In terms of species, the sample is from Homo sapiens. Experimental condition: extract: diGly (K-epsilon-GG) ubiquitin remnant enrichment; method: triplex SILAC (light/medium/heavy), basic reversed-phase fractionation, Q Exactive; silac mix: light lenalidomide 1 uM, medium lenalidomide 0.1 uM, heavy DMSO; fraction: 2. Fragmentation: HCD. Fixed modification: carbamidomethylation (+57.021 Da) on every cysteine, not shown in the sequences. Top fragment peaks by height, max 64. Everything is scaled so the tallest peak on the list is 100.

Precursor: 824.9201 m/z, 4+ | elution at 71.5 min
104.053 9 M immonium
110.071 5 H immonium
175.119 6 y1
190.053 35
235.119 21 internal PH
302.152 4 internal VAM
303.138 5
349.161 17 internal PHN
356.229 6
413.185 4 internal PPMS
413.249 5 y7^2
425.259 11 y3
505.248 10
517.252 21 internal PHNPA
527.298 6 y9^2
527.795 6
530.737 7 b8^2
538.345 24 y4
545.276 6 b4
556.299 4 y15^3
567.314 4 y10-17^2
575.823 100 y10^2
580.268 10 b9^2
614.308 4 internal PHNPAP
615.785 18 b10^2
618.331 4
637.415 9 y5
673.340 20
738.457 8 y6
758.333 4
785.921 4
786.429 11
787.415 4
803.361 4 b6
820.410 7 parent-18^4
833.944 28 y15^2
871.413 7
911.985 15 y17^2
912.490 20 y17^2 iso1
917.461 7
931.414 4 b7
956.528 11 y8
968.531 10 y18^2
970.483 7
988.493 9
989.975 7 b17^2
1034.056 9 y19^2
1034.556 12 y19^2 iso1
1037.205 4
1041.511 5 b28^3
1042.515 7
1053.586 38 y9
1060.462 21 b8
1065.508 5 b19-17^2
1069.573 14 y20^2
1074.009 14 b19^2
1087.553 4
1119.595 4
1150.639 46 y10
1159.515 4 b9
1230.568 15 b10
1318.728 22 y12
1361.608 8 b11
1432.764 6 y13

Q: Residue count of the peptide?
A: The peptide has 29 residues.

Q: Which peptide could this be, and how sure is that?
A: (carb)-EMLKEEQEVAMLGVPHNPAPPMSTVIHIR (99%)